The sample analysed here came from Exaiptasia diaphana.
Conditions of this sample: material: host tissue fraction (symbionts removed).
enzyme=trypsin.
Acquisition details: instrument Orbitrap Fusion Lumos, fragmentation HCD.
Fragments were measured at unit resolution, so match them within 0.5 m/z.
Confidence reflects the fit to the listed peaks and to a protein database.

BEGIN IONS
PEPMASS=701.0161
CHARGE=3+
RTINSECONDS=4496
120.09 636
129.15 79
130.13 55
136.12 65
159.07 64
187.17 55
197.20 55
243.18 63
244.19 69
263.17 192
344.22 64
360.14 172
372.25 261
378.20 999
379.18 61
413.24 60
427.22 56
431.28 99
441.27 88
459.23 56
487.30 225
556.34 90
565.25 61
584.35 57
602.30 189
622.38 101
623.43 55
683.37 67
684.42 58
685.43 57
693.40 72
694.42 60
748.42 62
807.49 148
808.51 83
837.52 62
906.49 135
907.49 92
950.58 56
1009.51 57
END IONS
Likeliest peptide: QNLASSFVNSFVNAGFGVDK (confidence 0.90)
Calculated monoisotopic mass: 2100.0276 Da
Matched intensity: 35%
Bond coverage: 8 of 19
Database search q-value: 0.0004
Taxon: Exaiptasia diaphana
What each peak is:
imm. F 120.09
y1-H2O 129.15
b2 243.18
y2-H2O 244.19
y3-NH3 344.22
b4 427.22
y5 565.25
b6-NH3 584.35
y6 622.38
y7 693.40
b7 748.42
y8 807.49
y8 13C 808.51
y9 906.49
y9 13C 907.49